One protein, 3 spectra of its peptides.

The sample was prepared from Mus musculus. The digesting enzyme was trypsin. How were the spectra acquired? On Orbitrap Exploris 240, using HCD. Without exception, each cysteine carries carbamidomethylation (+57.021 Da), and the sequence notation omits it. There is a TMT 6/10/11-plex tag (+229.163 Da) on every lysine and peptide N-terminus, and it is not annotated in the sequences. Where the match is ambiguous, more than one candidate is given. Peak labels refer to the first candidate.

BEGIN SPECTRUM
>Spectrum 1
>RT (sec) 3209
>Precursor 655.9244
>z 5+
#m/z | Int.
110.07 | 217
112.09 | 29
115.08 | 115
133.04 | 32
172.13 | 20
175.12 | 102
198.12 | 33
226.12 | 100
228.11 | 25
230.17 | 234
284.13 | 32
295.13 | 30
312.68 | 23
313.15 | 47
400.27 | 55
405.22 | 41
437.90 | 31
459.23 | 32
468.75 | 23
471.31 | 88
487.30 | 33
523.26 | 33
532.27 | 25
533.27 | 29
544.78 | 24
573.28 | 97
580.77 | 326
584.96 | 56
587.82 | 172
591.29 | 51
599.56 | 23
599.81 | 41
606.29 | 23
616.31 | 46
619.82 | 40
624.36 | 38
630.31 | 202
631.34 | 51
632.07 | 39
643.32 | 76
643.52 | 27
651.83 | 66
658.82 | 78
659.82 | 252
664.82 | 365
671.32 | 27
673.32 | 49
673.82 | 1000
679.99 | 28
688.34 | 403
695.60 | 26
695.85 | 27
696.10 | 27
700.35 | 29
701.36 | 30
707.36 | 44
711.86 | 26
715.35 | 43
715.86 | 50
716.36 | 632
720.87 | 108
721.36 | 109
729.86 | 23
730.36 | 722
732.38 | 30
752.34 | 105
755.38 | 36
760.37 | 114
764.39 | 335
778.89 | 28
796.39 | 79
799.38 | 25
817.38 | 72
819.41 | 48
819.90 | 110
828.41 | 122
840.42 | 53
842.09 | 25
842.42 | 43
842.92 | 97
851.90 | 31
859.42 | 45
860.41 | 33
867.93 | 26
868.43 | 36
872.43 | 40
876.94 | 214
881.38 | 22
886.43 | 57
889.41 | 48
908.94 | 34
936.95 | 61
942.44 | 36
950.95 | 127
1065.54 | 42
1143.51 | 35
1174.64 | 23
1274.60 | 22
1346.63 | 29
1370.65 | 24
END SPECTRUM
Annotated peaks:
175.12: y1
752.34: y5
881.38: y6
619.82: y7^2
688.34: y8^2
459.23: y8^3
796.39: y10^2
860.41: y11^2
908.94: y12^2
606.29: y12^3
400.27: b2
471.31: b3
631.34: b4
760.37: b5
889.41: b6
523.26: b7^2
580.77: b8^2
630.31: b9^2
1346.63: b10
673.82: b10^2
730.36: b11^2
778.89: b12^2
842.92: b13^2
886.43: b14^2
950.95: b15^2
679.99: b16^3
842.09: b18^3
405.22: y3-64
591.29: y4-64
817.38: y6-64
1174.64: y7-64
587.82: y7-64^2
764.39: y10-64^2
828.41: y11-64^2
851.90: y11-17^2
876.94: y12-64^2
1143.51: b8-17
664.82: b10-18^2
721.36: b11-18^2
942.44: b15-17^2
732.38: a5
198.12: internal PQ-28
226.12: internal PQ
284.13: internal PW
295.13: internal PQS-18
313.15: internal PQS
487.30: internal KE
624.36: internal EHK
110.07: H immonium
112.09: R-17 immonium
133.04: C(cam) immonium
230.17: tag ion
842.42: b18^3 isotope
Candidate: GLACEERDVSLPQSEHKEPWFM[Oxidation]R (99%)

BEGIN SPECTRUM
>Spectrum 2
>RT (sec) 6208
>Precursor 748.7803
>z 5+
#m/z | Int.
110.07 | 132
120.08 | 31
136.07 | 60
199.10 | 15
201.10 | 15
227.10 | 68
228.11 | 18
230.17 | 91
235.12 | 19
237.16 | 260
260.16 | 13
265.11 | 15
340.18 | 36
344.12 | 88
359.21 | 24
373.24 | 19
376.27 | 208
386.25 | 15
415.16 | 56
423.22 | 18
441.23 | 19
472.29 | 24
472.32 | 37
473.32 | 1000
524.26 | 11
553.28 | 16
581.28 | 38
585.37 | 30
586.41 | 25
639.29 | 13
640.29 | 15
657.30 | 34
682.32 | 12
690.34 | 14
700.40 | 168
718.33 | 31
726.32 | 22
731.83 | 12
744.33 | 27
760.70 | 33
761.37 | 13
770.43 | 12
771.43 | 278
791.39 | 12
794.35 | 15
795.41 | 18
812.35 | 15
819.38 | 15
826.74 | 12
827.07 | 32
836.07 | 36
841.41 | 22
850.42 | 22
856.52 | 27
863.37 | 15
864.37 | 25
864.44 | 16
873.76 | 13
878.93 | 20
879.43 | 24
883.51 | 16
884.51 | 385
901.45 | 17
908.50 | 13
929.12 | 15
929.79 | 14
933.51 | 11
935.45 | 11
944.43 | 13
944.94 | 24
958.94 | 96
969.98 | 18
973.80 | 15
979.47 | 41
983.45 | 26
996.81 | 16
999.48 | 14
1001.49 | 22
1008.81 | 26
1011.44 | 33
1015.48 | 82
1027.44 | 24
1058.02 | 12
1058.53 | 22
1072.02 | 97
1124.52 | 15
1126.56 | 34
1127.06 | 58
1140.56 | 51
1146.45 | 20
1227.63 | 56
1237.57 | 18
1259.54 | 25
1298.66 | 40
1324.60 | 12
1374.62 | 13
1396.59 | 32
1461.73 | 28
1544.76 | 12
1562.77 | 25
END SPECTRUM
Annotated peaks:
376.27: y1
473.32: y2
237.16: y2^2
586.41: y3
359.21: b1
472.29: b2
585.37: b3
700.40: b4
771.43: b5
884.51: b6
1227.63: b9
1298.66: b10
1461.73: b11
1562.77: b12
850.42: b13^2
878.93: b14^2
958.94: b15^2
1015.48: b16^2
1072.02: b17^2
1140.56: b18^2
760.70: b18^3
836.07: b20^3
873.76: b21^3
979.47: b24^3
1544.76: b12-18
841.41: b13-18^2
856.52: a6
199.10: internal PE-28
227.10: internal PE
235.12: internal HP
265.11: internal YT
340.18: internal PEL
344.12: internal PMD
415.16: internal PMDA
441.23: internal PELT
657.30: internal PELTTD
110.07: H immonium
136.07: Y immonium
230.17: tag ion
879.43: b14^2 isotope
Candidate: ELLDALPMDAYTHGCILHPELTTDSMIPK (99%)

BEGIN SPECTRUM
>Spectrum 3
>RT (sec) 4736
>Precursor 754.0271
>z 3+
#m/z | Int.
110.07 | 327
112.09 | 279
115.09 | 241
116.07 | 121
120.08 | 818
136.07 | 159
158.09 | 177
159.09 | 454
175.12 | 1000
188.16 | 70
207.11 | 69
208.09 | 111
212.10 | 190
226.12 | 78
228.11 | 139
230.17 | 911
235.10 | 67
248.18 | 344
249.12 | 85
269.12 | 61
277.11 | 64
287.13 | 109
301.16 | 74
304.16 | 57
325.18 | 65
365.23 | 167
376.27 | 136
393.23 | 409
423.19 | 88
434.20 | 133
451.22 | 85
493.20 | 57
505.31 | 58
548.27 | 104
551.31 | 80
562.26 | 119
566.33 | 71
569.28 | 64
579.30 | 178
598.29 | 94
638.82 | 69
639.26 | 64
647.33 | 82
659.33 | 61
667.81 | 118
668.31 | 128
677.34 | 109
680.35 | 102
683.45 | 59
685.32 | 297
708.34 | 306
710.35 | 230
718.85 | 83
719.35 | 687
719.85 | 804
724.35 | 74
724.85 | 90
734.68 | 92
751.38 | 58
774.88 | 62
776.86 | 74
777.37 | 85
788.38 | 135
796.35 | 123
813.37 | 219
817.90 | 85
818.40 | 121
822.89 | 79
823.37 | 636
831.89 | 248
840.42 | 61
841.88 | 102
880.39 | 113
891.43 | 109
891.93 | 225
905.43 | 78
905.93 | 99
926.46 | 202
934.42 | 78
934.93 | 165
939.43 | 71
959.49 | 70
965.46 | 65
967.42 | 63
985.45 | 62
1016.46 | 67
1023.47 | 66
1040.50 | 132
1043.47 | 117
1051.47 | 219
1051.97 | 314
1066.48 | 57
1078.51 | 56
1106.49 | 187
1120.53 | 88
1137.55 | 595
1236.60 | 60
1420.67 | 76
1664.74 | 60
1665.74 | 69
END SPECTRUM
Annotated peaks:
175.12: y1
304.16: y2
451.22: y3
226.12: y3^2
598.29: y4
685.32: y5
813.37: y6
926.46: y7
1040.50: y8
1137.55: y9
569.28: y9^2
647.33: y10^2
719.35: y12^2
776.86: y13^2
934.42: y15^2
393.23: b1
579.30: b2
708.34: b3
823.37: b4
880.39: b5
967.42: b6
562.26: b7^2
667.81: b9^2
724.35: b10^2
788.38: b11^2
831.89: b12^2
905.43: b13^2
158.09: y1-17
287.13: y2-17
434.20: y3-17
796.35: y6-17
1023.47: y8-17
1120.53: y9-17
638.82: y10-17^2
1420.67: y12-17
710.35: y12-18^2
1664.74: y14-17
1106.49: b7-17
822.89: b12-18^2
365.23: a1
551.31: a2
680.35: a3
939.43: a6
207.11: internal SF-28
212.10: internal PN
235.10: internal SF
249.12: internal FE-28
277.11: internal FE
301.16: internal GSR
325.18: internal PNL
112.09: R-17 immonium
120.08: F immonium
136.07: Y immonium
159.09: W immonium
230.17: tag ion
668.31: b9^2 isotope
719.85: y12^2 isotope
724.85: b10^2 isotope
777.37: y13^2 isotope
905.93: b13^2 isotope
934.93: y15^2 isotope
1665.74: y14-17 isotope
Candidate: YWEDGSRPNLQSFFER (99%)

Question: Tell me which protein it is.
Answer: Ganglioside-induced differentiation-associated protein 1-like 1 (Gdap1l1, Q8VE33).

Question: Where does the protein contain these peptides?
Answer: GLACEERDVSLPQSEHKEPWFMR (72-94), ELLDALPMDAYTHGCILHPELTTDSMIPK (150-178), YWEDGSRPNLQSFFER (292-307).

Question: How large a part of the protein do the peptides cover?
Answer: Of the 370 residues in the protein, the peptides cover 68, or 18%.